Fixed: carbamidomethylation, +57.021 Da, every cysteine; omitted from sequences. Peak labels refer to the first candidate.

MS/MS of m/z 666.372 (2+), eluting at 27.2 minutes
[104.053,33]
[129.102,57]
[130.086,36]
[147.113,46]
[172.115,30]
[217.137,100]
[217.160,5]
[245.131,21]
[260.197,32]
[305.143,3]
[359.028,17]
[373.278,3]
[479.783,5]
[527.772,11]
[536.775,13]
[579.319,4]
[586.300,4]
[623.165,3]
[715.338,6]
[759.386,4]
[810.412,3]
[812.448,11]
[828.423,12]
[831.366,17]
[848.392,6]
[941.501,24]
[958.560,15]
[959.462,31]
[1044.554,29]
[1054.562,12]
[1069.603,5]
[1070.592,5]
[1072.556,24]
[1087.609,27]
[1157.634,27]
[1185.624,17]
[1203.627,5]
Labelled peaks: {"147.11": "y1", "260.20": "y2", "373.28": "y3", "958.56": "y8", "479.78": "y8²⁺", "1087.61": "y9", "245.13": "b2", "831.37": "b7", "959.46": "b8", "1072.56": "b9", "536.78": "b9²⁺", "1185.62": "b10", "129.10": "y1-H2O", "130.09": "y1-NH3", "1069.60": "y9-H2O", "1070.59": "y9-NH3", "527.77": "b9-H2O²⁺", "217.14": "a2", "1044.55": "a9", "1157.63": "a10", "104.05": "Imm-M"}
Rank 1: MLEGERDKLLK, 0.99
PTMs: none; Theoretical neutral mass: 1330.7279 Da; Observed mass: 1330.729 Da

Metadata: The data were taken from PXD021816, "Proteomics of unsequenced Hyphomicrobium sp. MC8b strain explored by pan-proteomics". Organism(s): Hyphomicrobium sp. MC8b. Conditions of this sample: strain: MC8b; material: cells; medium: mineral minimal medium; time: exponential phase; genome: PRJEB40967. The proteins had been digested by trypsin. Which instrument? Q Exactive HF.